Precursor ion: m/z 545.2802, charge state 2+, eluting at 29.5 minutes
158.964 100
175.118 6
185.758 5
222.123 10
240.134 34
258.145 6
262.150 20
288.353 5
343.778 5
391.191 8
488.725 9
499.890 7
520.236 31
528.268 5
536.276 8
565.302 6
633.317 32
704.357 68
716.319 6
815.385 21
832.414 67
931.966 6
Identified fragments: 704.357 -> y6, 832.414 -> y7, 240.134 -> b2-H2O, 633.317 -> y5, 520.236 -> y4, 815.385 -> y7-NH3, 262.150 -> y2, 391.191 -> y3, 536.276 -> precursor-H2O++, 258.145 -> b2, 175.118 -> y1
First choice: EKQAIEESR
Probability correct: 99%
Mods: none
Molecular formula: C44H76N14O18
Precursor error: -0.3 ppm
Share of listed intensity explained: 65%
Neutral mass: 1088.546 Da
Order not fixed by the main ion series: E1-K2

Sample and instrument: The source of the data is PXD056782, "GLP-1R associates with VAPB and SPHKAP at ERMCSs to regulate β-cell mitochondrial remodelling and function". Organism of origin: Rattus norvegicus. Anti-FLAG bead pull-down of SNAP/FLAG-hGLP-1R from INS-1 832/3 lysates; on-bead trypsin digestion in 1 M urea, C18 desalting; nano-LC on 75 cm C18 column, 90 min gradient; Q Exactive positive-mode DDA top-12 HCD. Peptides were produced with trypsin as the protease. Acquisition: HCD on Q Exactive.